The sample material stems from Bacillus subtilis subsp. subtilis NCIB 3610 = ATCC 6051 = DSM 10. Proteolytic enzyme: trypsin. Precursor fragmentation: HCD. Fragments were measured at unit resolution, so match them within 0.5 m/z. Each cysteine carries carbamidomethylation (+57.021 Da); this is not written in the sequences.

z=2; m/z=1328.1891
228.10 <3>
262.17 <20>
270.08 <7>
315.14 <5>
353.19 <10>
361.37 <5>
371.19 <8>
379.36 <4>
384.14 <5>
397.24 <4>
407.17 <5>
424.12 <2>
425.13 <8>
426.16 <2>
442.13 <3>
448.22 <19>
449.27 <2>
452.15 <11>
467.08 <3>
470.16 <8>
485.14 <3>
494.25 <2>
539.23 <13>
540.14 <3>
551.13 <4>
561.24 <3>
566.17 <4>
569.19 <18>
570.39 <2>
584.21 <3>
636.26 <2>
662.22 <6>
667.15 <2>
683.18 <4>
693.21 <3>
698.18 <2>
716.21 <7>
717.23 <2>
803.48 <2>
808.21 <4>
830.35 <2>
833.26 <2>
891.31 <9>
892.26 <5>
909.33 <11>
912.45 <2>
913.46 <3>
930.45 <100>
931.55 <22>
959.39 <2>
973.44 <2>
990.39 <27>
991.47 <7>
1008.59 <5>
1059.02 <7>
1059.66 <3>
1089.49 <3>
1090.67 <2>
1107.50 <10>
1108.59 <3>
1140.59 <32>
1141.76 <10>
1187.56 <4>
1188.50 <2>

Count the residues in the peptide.
The peptide is 26 residues long.

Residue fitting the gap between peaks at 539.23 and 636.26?
A gap of 97.03 fits proline (P), residue mass 97.05.

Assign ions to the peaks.
262.17 is y(2) | 448.22 is y(4) | 561.24 is y(5) | 662.22 is y(6) | 930.45 is y(9) | 1140.59 is y(11) | 1059.02 is y(21)++ | 425.13 is b(4) | 539.23 is b(5) | 636.26 is b(6) | 693.21 is b(7) | 808.21 is b(8) | 909.33 is b(9) | 1008.59 is b(10) | 1107.50 is b(11) | 912.45 is y(9)-H2O | 913.46 is y(9)-NH3 | 407.17 is b(4)-H2O | 891.31 is b(9)-H2O | 990.39 is b(10)-H2O | 1089.49 is b(11)-H2O | 397.24 is a(4) | 426.16 is b(4) isotope | 449.27 is y(4) isotope | 540.14 is b(5) isotope | 931.55 is y(9) isotope | 1090.67 is b(11)-H2O isotope | 1108.59 is b(11) isotope | 1141.76 is y(11) isotope

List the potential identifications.
[-17.0265]-QISINPGDTVVFSSSPIPGNTISVSR
Confidence in the match: very high, 99%

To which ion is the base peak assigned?
The ion y(9) accounts for m/z 930.45: the last 9 residues (PGNTISVSR), charge 1+.